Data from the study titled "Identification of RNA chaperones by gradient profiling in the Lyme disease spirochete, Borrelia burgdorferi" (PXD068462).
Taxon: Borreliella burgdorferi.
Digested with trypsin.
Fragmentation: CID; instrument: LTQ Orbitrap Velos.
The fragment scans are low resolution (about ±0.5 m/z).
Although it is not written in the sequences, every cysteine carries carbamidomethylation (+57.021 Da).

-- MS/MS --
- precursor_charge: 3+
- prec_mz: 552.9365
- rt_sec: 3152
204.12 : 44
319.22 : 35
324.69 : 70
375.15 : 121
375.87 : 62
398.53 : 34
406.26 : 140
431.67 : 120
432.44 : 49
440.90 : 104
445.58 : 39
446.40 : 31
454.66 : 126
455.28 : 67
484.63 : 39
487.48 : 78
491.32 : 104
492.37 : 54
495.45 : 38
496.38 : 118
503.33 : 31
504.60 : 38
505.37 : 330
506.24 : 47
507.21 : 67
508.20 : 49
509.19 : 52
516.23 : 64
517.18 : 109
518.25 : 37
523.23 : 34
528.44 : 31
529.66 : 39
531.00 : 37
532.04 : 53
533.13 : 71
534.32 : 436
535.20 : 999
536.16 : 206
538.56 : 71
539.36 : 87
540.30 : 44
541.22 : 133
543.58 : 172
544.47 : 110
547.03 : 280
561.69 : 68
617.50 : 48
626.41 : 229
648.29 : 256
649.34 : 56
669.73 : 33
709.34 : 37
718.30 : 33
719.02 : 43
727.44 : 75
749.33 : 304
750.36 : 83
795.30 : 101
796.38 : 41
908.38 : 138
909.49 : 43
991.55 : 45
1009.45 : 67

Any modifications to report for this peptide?
None to report.

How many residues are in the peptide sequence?
15 amino acid residues.

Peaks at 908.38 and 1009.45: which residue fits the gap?
The residue mass of threonine (T) is 101.05, which matches the gap of 101.07.

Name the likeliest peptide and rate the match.
AKEYSSEITIESDGK
Probability correct: 0.99

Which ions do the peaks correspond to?
204.12: y2
319.22: y3
375.15: y7(2+)
406.26: y4
431.67: y8(2+)
454.66: b8(2+)
496.38: y9(2+) or b9-18(2+)
505.37: b9(2+)
517.18: y5-18
535.20: y5
536.16: y5 isotope
547.03: p-18(3+)
626.41: b11(2+)
648.29: y6
727.44: b13(2+)
749.33: y7
750.36: y7 isotope
795.30: b7
796.38: b7 isotope
908.38: b8
909.49: b8 isotope
991.55: y9
1009.45: b9